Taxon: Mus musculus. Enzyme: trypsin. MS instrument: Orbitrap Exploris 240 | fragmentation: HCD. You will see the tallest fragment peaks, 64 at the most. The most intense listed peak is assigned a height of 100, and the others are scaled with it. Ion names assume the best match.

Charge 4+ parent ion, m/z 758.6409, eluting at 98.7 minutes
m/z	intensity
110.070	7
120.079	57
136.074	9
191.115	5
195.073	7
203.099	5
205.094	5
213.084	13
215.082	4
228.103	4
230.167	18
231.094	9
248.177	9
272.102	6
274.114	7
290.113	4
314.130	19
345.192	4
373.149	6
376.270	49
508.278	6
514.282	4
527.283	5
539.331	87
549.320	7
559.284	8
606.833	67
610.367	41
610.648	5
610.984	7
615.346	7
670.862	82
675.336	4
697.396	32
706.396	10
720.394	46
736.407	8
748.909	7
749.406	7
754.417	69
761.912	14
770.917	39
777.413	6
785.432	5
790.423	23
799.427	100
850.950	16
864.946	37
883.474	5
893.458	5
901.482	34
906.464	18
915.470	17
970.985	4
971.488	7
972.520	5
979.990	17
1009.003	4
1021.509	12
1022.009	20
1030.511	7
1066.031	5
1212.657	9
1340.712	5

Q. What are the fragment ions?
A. Imm-F (120.08); Imm-Y (136.07); int. TE-CO (203.10); int. FG (205.09); int. TE-H2O (213.08); intact tag (230.17); int. TE (231.09); int. TGM-H2O (272.10); int. TGM (290.11); b1 (345.19); y1 (376.27); y2 (539.33); b8²⁺ (549.32); b3 (559.28); b9²⁺ (606.83); y3 (610.37); b10²⁺ (670.86); y4 (697.40); b11²⁺ (720.39); y5-H2O (736.41); y5 (754.42); b12-H2O²⁺ (761.91); b12²⁺ (770.92); b13-H2O²⁺ (790.42); b13²⁺ (799.43); b14²⁺ (864.95); y6-H2O (883.47); y6 (901.48); b15-H2O²⁺ (906.46); b15²⁺ (915.47); b16-H2O²⁺ (970.99); b16-H2O²⁺ isotope (971.49); y7 (972.52); b16²⁺ (979.99); b17-H2O²⁺ (1021.51); b17-NH3²⁺ (1022.01); b17²⁺ (1030.51); b18²⁺ (1066.03); b9 (1212.66); b10 (1340.71)

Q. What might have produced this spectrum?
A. [TMT6plex]-DVDRIVGLDQVTGMTETAFGSAYK[TMT6plex]
Probability correct: 0.99

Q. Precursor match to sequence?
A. Theoretical m/z 758.6507; mass error -12.9 ppm.

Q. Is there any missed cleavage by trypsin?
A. The peptide has 1, after R4.